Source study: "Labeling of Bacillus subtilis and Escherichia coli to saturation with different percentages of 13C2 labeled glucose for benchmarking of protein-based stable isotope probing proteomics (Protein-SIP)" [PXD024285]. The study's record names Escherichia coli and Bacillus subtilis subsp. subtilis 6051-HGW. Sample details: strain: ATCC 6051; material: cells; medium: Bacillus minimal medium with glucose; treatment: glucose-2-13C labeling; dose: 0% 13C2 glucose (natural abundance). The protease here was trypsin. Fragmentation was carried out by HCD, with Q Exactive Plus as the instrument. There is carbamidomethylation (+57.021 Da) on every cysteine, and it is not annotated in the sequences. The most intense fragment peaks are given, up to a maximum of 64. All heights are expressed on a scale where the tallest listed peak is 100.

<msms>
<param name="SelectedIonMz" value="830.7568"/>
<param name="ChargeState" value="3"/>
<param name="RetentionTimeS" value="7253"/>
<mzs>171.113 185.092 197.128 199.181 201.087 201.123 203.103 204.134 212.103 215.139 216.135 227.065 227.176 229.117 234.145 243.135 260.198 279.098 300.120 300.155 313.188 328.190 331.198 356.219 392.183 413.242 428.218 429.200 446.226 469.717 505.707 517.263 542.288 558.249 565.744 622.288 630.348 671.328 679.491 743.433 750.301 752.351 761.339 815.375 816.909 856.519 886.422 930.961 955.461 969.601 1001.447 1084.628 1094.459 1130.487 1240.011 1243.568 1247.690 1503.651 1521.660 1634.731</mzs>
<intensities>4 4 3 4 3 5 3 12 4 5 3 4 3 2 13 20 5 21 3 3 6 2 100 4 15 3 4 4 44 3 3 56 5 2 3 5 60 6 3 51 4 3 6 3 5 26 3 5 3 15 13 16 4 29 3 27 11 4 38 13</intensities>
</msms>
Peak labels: 234.145 y2 +SK | 331.198 y3 +P | 446.226 y4 +D | 517.263 y5 +A | 630.348 y6 +L | 743.433 y7 +L | 856.519 y8 +L | 969.601 y9 +L | 1084.628 y10 +D | 1247.690 y11 +Y | 243.135 b2 +IE | 356.219 b3 +L | 413.242 b4 +G | 542.288 b5 +E | 671.328 b6 +E | 886.422 b8 +TN | 1001.447 b9 +D | 1130.487 b10 +E | 1243.568 b11 +L | 1521.660 b13 +YD | 216.135 y2-18 | 313.188 y3-18 | 428.218 y4-18 | 429.200 y4-17 | 1503.651 b13-18 | 215.139 a2 | 171.113 LG internal | 185.092 PS internal | 199.181 LL-28 internal | 201.123 DL-28 internal | 227.176 LL internal | 229.117 DL internal | 279.098 YD internal | 300.120 DPS internal | 300.155 ELG internal | 392.183 LYD internal
Candidate: IELGEETNDELYDLLLLADPSK
Est. probability: 0.99
Runners-up: none
Modifications: none; Formula: C110H176N24O41; Monoisotopic mass: 2489.2425 Da; Backbone bonds with an ion: 18 of 21; Protein: Uncharacterized N-acetyltransferase YvbK (yvbK, O32248); Protein positions: 8-29; Species: Bacillus subtilis; Observed mass: 2489.249 Da; Order not fixed by the main ion series: I1-E2, T7-N8, S21-K22